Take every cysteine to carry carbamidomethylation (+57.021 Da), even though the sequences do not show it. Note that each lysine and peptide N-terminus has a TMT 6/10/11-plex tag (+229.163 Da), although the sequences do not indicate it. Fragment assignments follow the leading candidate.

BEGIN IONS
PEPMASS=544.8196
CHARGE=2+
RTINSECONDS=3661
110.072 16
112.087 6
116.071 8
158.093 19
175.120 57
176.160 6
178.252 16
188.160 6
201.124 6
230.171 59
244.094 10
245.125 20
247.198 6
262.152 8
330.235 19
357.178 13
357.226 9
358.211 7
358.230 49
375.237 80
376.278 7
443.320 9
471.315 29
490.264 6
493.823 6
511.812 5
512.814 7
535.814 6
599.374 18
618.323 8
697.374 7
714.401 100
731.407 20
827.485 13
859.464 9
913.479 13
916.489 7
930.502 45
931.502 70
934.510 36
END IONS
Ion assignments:
* 112.087 = imm R-NH3
* 158.093 = y1-NH3
* 175.120 = y1
* 201.124 = int. LS
* 230.171 = cleaved tag
* 244.094 = int. QD
* 245.125 = y2-NH3
* 262.152 = y2
* 330.235 = a1
* 357.178 = int. IQD
* 357.226 = y3-H2O
* 358.211 = y3-NH3
* 358.230 = b1
* 375.237 = y3
* 443.320 = a2
* 471.315 = b2
* 490.264 = y4
* 535.814 = p-H2O++
* 599.374 = b3
* 618.323 = y5
* 697.374 = b4-NH3
* 714.401 = b4
* 731.407 = y6
* 827.485 = b5
What it could be:
  QIQDLSR: 99%
PTMs: only the fixed ones; Elemental formula: C43[13C]4H82N13[15N]O15; Error: +5.3 ppm; Explained intensity: 69%; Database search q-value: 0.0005; Precursor neutral mass: 1087.625 Da; Stretches of unproven order: none

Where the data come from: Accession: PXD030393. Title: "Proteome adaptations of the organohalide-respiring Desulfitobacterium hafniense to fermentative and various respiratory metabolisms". Sample: Desulfitobacterium hafniense DCB-2. Recorded for this sample: strain: DCB-2; material: cells; extract: OFF-Gel peptide fraction; fraction: 05. The peptides result from digestion with trypsin. MS instrument: Orbitrap Fusion Lumos | fragmentation: HCD.